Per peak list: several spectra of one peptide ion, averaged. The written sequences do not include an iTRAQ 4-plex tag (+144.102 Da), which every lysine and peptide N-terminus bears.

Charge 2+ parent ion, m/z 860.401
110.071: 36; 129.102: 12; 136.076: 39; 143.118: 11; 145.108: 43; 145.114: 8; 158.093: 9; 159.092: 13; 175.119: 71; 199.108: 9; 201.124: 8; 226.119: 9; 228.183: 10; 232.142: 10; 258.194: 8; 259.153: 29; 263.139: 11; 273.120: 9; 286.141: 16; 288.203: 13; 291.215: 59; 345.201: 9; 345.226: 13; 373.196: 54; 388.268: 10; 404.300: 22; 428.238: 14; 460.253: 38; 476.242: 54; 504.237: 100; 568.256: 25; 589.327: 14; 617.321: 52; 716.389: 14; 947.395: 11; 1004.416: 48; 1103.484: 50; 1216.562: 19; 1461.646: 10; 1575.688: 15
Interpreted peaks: b3 at 504.24 | y1 at 175.12 | a3 at 476.24 | b2 at 373.20 | b4 at 617.32 | y9 at 1103.48 | y8 at 1004.42 | whole tag at 145.11 | imm. Y at 136.08 | b1 at 259.15 | y4 at 568.26 | y10 at 1216.56 | b5 at 716.39 | a4 at 589.33 | y7 at 947.40 | y12 at 1461.65 | a2 at 345.20 | y2-17 at 273.12 | y1-17 at 158.09
Leading candidate: NNMIVGSYEFMDR (0.99)
Mods: only the fixed ones
Chemical formula: C71[13C]3H114N19[15N]O23S2
Bonds covered: 8 of 12

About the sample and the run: Sample source (organism): Plasmodium falciparum. MS/MS fragmentation: HCD.